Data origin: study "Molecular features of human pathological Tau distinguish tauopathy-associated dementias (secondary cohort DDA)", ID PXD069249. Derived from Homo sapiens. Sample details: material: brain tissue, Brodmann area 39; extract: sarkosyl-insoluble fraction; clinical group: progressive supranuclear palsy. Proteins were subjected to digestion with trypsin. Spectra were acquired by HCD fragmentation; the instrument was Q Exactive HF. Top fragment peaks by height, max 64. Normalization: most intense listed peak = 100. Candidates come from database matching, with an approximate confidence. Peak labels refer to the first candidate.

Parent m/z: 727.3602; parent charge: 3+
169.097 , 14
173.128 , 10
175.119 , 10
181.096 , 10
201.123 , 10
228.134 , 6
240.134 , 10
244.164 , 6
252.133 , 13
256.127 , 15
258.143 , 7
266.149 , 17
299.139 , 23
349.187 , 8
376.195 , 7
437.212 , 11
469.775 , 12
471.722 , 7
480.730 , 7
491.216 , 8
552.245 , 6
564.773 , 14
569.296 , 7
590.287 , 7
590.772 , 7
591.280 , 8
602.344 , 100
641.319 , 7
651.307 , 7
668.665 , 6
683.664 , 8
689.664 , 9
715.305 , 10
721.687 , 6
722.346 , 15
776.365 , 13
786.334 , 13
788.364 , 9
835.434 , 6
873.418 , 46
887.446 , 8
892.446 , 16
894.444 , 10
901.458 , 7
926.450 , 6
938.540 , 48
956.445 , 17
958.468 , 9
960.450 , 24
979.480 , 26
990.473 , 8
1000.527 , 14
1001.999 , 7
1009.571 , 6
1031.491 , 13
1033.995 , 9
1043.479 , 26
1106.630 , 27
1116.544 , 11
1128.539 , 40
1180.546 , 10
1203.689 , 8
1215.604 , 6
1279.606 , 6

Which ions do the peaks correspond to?
175.119 (y(1)+ +R); 552.245 (y(4)+ +TM[+15.9949]E); 715.305 (y(5)+ +Y); 786.334 (y(6)+ +A); 956.445 (y(8)+ +GL); 1043.479 (y(9)+ +S); 1180.546 (y(10)+ +H); 590.772 (y(10)++); 1279.606 (y(11)+ +V); 926.450 (y(16)++); 990.473 (y(18)++ +GA); 1033.995 (y(19)++ +S); 689.664 (y(19)+++); 201.123 (b(2)+ +IS); 258.143 (b(3)+ +G); 901.458 (b(9)+); 1000.527 (b(10)+ +V); 569.296 (b(11)++ +H); 641.319 (b(13)++ +SG); 651.307 (y(5)-CH4SO+); 722.346 (y(6)-CH4SO+); 835.434 (y(7)-CH4SO+); 892.446 (y(8)-CH4SO+); 979.480 (y(9)-CH4SO+); 1116.544 (y(10)-CH4SO+); 1215.604 (y(11)-CH4SO+); 894.444 (y(16)-CH4SO++); 240.134 (b(3)-H2O+); 173.128 (a(2)+); 721.687 (precursor-NH3+++); 591.280 (y(10)++ 13C)

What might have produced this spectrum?
ISGASEKDIVHSGLAYTM[+15.9949]ER, probability 0.99
Probable co-eluting peptide: YYPASPWVDNSR, 2+, precursor 727.84. Ions: 376.195 (y(3)+); 491.216 (y(4)+); 590.287 (y(5)+); 776.365 (y(6)+); 873.418 (y(7)+); 960.450 (y(8)+); 1031.491 (y(9)+); 1128.539 (y(10)+)